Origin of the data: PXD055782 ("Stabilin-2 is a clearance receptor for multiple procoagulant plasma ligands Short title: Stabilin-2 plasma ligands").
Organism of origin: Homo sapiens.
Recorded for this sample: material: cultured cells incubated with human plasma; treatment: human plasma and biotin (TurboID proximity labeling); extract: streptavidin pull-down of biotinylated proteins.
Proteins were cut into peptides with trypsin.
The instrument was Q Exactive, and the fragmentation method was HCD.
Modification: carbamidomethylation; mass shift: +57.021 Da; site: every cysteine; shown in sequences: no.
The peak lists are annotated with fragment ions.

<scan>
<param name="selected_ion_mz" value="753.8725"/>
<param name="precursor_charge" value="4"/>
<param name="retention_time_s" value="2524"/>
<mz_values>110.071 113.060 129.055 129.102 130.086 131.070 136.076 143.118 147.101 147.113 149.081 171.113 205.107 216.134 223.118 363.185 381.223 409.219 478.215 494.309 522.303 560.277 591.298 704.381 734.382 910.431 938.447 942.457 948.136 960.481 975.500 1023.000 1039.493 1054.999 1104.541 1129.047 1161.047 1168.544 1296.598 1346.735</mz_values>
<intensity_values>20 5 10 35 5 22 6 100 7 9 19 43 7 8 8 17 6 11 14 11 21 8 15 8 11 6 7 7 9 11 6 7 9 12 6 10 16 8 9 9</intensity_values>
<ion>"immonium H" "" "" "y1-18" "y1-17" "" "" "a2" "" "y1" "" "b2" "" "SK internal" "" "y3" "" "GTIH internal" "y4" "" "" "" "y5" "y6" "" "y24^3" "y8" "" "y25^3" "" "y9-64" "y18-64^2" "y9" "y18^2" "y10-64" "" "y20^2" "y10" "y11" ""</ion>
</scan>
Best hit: AVLGTIHPDPEIEESKQETSM(ox)ILDSEK
Certainty: high
Modifications: oxidation on M21; Chemical formula: C128H210N32O49S; Mass error: -1.2 ppm; Explained intensity: 68%; Cleavages seen: 13 of 26; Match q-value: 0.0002; Organism: Homo sapiens